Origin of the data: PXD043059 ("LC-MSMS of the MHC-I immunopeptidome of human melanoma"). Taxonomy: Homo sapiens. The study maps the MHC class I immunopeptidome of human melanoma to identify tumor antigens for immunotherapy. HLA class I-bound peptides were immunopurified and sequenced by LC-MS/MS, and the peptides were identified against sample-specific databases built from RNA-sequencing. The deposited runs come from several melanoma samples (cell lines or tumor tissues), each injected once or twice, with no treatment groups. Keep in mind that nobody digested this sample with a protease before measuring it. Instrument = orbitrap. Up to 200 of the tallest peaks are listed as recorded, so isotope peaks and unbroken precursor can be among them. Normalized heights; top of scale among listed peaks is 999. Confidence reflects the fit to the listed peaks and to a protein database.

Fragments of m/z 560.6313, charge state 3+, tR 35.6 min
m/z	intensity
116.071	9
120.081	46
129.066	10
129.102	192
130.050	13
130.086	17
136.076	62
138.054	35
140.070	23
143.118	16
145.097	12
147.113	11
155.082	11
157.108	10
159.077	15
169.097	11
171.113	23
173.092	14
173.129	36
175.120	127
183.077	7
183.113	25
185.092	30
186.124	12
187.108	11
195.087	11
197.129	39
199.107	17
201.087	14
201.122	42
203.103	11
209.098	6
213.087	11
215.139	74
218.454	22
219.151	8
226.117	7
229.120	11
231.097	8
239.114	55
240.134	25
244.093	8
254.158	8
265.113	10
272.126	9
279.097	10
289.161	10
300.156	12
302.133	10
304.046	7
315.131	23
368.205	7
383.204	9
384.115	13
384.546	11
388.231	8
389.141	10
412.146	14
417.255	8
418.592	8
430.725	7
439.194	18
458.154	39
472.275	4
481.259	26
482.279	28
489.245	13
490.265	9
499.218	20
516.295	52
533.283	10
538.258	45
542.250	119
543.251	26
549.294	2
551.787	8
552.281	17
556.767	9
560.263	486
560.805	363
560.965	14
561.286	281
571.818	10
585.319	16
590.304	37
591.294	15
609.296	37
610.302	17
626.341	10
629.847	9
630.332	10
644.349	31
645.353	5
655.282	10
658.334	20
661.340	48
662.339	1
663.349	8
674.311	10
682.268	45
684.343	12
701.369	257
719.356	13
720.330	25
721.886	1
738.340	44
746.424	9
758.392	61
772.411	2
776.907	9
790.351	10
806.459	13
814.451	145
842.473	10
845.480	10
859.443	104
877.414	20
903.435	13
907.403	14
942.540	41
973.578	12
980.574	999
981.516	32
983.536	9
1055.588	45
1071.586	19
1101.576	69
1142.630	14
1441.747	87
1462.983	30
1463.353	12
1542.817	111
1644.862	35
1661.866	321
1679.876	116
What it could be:
  HTEAVAEKLGQQVNR [high, 99%]
Precursor mass error: -1.8 ppm | Intensity explained: 23% | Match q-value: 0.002 | Protein: Protein APCDD1 (APCDD1, Q8J025) | Measured neutral mass: 1678.872 Da | Order not shown by the fragments: E3-A4
Annotated peaks: y1-H2O (157.108), y1 (175.120), b2 (239.114), y2 (289.161), int EAV (300.156), int TEA (302.133), y3 (388.231), b4 (439.194), b9-H2O++ (481.259), b9++ (490.265), y4 (516.295), b5 (538.258), y10++ (571.818), b6-H2O (591.294), b6 (609.296), b6 M+1 (610.302), y5 (644.349), y5 M+1 (645.353), y6-NH3 (684.343), y6 (701.369), b7-H2O (720.330), b7 (738.340), y7 (814.451), y8 (942.540), y9 (1071.586), y10 (1142.630), y13 (1441.747), y14 (1542.817), precursor (1679.876)